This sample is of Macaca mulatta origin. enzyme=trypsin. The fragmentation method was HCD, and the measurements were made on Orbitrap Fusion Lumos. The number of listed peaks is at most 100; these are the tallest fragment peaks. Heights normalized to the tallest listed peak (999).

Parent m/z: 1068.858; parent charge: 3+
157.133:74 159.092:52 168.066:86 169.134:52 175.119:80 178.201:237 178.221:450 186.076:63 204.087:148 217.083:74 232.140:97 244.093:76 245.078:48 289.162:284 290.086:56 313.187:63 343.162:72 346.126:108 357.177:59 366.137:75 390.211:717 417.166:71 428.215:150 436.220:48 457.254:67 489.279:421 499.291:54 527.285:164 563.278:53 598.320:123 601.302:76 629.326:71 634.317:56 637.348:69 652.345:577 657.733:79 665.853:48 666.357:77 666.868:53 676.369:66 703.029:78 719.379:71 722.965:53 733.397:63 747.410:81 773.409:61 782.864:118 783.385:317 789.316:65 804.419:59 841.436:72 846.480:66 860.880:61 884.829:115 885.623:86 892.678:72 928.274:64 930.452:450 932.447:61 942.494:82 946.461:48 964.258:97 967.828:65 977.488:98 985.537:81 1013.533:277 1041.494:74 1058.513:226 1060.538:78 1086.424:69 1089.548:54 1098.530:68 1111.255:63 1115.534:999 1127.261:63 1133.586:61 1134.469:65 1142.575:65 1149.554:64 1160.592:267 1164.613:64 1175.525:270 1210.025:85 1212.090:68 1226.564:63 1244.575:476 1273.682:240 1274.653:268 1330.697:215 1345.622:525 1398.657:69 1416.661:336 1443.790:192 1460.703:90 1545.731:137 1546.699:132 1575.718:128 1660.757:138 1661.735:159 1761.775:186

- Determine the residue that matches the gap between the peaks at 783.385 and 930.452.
  The match is phenylalanine (F): gap 147.067, residue mass 147.068.

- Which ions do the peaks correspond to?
  175.119 y1 +R
232.140 y2 +G
289.162 y3 +G
390.211 y4 +T
489.279 y5 +V
652.345 y6 +Y
783.385 y7 +M
930.452 y8 +F
1058.513 y9 +Q
1115.534 y10 +G
1244.575 y11 +E
1345.622 y12 +T
1416.661 y13 +A
1761.775 y16 +TDE
313.187 b3 +AIQ
428.215 b4 +D
527.285 b5 +V
598.320 b6 +A
841.436 b8 +KD
942.494 b9 +T
1013.533 b10 +A
1160.592 b11 +F
1273.682 b12 +L
637.348 b12^2
1330.697 b13 +G
665.853 b13^2
1443.790 b14 +I
1041.494 y9-17
1226.564 y11-18
1398.657 y13-18
1142.575 b11-18
157.133 a2
499.291 a5
985.537 a10
217.083 DT internal
244.093 QD internal
245.078 DE internal
343.162 QDV internal
346.126 TDE internal
357.177 IQD internal
417.166 TDEA internal
666.357 b13^2 13C

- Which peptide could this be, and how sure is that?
  AIQDVAKDTAFLGITDEATEGQFMYVTGGR
Estimated confidence: almost certain, 99%

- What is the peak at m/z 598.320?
  The m/z 598.320 peak is b6, meaning the first 6 residues (AIQDVA), charge 1+.

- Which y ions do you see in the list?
  y1, y2, y3, y4, y5, y6, y7, y8, y9, y10, y11, y12, y13 and y16.

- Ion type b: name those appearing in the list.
  b3, b4, b5, b6, b8, b9, b10, b11, b12, b13 and b14.

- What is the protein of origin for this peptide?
  Mannose-binding protein C (MBL1, A0A5F7ZTL1), residues 174 to 203; the same sequence is also encoded elsewhere (other genes: 2).